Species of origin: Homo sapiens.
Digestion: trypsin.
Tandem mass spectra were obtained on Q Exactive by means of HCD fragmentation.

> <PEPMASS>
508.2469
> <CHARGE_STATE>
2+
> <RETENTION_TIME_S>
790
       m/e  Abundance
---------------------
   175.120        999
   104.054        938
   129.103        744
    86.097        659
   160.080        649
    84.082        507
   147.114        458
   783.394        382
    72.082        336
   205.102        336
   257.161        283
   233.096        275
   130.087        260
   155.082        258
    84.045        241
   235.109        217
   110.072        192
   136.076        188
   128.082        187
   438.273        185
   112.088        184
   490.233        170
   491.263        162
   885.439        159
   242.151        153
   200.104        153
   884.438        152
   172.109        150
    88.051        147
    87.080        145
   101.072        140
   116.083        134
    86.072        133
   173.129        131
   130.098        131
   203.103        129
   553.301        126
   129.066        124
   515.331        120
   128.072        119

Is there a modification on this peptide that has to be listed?
No reportable modification.

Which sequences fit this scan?
MTTEDYKK
Reliability: near certain, 99%

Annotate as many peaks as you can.
imm M: 104.054
y1-H2O: 129.103
imm K-NH3: 84.082
y1: 147.114
y6: 783.394
a2: 205.102
b2: 233.096
y1-NH3: 130.087
imm E-H2O: 84.045
imm Y: 136.076
y3: 438.273
y7 isotope: 885.439
y7: 884.438
y4: 553.301

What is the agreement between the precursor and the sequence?
The calculated m/z equals 508.2419; accordingly, the error equals +9.9 ppm.

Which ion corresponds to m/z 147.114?
You are looking at y1 at m/z 147.114, which corresponds to the last residue (K), charge 1+.

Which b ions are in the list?
b2.